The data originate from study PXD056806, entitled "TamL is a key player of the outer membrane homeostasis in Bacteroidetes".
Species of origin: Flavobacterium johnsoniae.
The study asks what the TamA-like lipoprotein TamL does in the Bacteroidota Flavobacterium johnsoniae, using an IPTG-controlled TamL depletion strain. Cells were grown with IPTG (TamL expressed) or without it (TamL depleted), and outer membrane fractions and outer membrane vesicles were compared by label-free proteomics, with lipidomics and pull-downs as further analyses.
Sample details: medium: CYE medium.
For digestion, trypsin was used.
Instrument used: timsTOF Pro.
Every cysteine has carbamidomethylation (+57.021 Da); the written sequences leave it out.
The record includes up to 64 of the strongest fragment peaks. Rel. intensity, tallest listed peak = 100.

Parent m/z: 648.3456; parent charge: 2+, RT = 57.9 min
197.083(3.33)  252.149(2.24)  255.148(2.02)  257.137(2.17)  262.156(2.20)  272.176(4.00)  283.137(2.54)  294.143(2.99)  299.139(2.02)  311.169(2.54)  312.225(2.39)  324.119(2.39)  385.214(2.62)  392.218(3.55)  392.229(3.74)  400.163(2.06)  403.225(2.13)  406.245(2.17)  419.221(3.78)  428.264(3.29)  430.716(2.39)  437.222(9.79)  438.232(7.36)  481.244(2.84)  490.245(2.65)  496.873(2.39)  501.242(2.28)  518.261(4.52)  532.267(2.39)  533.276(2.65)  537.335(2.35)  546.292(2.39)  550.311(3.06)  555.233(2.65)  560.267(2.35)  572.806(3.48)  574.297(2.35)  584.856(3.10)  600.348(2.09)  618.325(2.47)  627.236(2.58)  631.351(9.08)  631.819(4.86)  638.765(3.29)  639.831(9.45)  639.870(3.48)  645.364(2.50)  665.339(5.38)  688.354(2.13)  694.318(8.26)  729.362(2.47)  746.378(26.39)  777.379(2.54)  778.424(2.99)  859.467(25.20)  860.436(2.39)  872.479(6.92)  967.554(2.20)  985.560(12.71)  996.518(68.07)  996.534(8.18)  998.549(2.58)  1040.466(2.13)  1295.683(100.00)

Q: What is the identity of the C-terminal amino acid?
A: The residue is arginine (R).

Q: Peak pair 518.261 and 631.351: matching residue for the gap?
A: With a residue mass of 113.084, leucine or isoleucine (L/I) matches the gap of 113.090.

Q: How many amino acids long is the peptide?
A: The peptide has 10 residues.

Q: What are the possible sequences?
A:
1. WLHLDITQNR (very strong, 99%)

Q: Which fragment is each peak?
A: 272.176 a2+ | 419.221 b3-H2O+ | 490.245 y8-NH3++ | 501.242 y4-NH3+ | 518.261 y4+ | 550.311 b4+ | 631.351 y5+ | 639.831 parent-NH3++ | 665.339 b5+ | 746.378 y6+ | 778.424 b6+ | 859.467 y7+ | 996.518 y8+ | 1295.683 parent+
Looks chimeric with: NPVIQVLEQQK (2+, m/z 648.37): 311.169 b3+ | 532.267 y4+ | 872.479 y7+ | 985.560 y8+